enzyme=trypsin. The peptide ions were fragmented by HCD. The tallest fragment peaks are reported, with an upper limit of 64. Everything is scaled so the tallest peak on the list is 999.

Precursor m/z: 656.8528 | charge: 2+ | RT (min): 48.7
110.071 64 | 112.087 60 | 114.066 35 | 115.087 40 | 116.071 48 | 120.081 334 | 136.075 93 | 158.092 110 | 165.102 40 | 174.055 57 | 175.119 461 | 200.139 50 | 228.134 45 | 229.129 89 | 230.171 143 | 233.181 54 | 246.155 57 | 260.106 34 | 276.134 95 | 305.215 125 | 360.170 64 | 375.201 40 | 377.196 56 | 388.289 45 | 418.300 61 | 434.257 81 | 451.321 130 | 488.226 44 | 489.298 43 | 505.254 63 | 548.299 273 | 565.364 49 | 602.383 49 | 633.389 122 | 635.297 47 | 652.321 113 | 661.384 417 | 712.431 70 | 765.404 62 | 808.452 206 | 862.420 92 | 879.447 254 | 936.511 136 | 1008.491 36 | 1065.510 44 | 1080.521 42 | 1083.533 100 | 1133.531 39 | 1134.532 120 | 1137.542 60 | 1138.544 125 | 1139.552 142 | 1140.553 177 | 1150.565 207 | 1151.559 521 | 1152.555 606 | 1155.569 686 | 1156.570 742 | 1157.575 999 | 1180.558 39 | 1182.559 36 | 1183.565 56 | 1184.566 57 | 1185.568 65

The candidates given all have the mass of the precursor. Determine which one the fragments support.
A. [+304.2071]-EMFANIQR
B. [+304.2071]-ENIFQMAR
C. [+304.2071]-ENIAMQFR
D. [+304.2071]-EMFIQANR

B - [+304.2071]-ENIFQMAR. Match counts for b and y ions: 3 for A, 12 for B, 7 for C and 3 for D.

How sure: almost certain
Annotation: y1+ (175.119), y2+ (246.155), y3+ (377.196), y4+ (505.254), y5+ (652.321), y6+ (765.404), y7+ (879.447), b1+ (434.257), b2+ (548.299), b3+ (661.384), b4+ (808.452), b5+ (936.511), y1-NH3+ (158.092), y2-NH3+ (229.129), y3-NH3+ (360.170), y4-NH3+ (488.226), y5-NH3+ (635.297), y7-NH3+ (862.420), a3+ (633.389), NIF internal (375.201), imm(R-NH3) (112.087), imm(F) (120.081), intact tag (305.215)